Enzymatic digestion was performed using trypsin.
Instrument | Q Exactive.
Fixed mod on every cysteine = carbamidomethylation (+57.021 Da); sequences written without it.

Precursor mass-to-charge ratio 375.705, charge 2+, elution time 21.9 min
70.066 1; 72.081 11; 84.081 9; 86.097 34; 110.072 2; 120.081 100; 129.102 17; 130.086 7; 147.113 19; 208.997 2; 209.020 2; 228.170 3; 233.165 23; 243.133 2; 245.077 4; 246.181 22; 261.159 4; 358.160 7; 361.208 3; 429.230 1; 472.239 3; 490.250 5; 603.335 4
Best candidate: ELFIAAS (prob. 20%) or KVCTGGK with an M+1 precursor (prob. 10%)
The fragments do not clearly separate these candidates.
Neutral mass: 749.395 Da
Peaks accounted for (best match):
86.097	immonium L/I
120.081	immonium F
233.165	int(LF-CO)
243.133	b2
261.159	int(LF)
361.208	y4